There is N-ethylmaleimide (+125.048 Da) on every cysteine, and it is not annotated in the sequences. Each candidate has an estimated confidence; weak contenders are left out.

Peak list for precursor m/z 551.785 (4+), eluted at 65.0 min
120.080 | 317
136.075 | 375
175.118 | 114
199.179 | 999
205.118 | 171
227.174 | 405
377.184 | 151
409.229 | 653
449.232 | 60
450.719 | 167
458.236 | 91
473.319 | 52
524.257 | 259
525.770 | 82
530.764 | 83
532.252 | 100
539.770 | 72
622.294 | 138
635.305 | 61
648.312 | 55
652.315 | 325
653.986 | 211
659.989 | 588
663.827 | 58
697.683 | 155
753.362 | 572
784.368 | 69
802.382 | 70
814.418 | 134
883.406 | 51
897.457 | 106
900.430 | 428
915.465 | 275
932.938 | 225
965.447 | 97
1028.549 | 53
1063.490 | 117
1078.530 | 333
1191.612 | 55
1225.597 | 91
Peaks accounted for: 175.118: y(1) +R, 409.229: y(3) +PH, 205.118: y(3) 2+, 524.257: y(4) +D, 652.315: y(5) +Q, 753.362: y(6) +T, 377.184: y(6) 2+, 900.430: y(7) +F, 450.719: y(7) 2+, 1063.490: y(8) +Y, 532.252: y(8) 2+, 932.938: y(15) 2+, 622.294: y(15) 3+, 659.989: y(16) 3+ +I, 697.683: y(17) 3+ +I, 227.174: b(2) +II, 883.406: y(7)-NH3, 199.179: a(2), 120.080: Imm-F, 136.075: Imm-Y
Candidate: IIINDRPFATYFTQDPHR
Chance of being right: 99%
PTMs: none | Elemental formula: C101H150N28O28 | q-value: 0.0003 | Protein match: Ribosomal protein S9/S16-domain containing protein (FGENESH: predicted gene_3.396, A0A0K3C8M3) | Species: Rhodotorula toruloides | Precursor neutral mass: 2203.111 Da | Order not fixed by the main ion series: N4-T10, P16-H17

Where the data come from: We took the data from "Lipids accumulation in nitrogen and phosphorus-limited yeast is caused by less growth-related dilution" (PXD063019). Species listed for the study: Yarrowia lipolytica and Rhodotorula toruloides. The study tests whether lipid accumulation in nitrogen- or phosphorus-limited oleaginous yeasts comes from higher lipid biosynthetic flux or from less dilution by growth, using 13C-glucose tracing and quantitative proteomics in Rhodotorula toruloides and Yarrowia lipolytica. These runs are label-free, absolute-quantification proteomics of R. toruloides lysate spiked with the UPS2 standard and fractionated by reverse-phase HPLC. Recorded for this sample: strain: IFO0880; material: cells; method: label-free data-dependent acquisition, Orbitrap Fusion Lumos. The enzyme used for digestion was trypsin. Fragmentation technique: HCD.